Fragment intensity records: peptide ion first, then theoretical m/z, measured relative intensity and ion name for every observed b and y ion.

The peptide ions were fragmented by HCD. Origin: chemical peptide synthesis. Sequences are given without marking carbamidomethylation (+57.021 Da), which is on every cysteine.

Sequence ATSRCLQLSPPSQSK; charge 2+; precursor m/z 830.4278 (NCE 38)
147.113	17	y1
234.145	29	y2
362.203	5	y3
409.203	7	b7++
416.225	6	b4
449.235	6	y4
546.288	36	y5
576.256	6	b5
643.341	100	y6
689.340	7	b6
730.373	15	y7
817.398	35	b7
930.483	23	b8
971.516	5	y9
1017.515	87	b9
1298.652	5	b12

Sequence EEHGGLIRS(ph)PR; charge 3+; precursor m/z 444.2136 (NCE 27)
175.119	9	y1
259.092	3	b2
272.172	100	y2
396.151	5	b3
439.734	3	y7++
446.735	3	b8++
468.245	24	y8++
530.235	5	b9++
536.774	15	y9++
578.761	1	b10++
595.271	1	y4
623.278	2	b6

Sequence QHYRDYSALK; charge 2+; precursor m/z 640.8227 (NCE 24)
147.113	93	y1
260.197	53	y2
418.266	19	y4
475.709	12	b7++
511.228	89	b8++
567.770	66	b9++
576.793	16	y9++
581.329	66	y5
700.316	51	b5
1015.521	25	y8
1021.449	55	b8
1134.533	100	b9

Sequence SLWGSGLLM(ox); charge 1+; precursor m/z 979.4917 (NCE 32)
166.053	55	y1
279.137	100	y2
387.203	8	b3
392.221	19	y3
444.224	22	b4
449.243	9	y4
536.275	14	y5
588.278	11	b6
593.296	27	y6
701.362	39	b7
779.376	27	y7
814.446	7	b8

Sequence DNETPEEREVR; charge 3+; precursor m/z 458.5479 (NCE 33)
175.119	13	y1
230.077	11	b2
274.187	21	y2
280.169	5	y4++
344.690	24	y5++
359.120	2	b3
403.230	1	y3
409.212	5	y6++
457.738	100	y7++
508.262	31	y8++
572.783	30	y9++
629.805	2	y10++

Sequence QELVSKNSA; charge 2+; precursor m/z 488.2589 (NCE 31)
177.087	19	y2
258.108	22	b2
291.130	12	y3
303.166	7	y6++
371.193	17	b3
419.225	16	y4
443.735	8	b8++
506.257	100	y5
605.325	51	y6
718.409	35	y7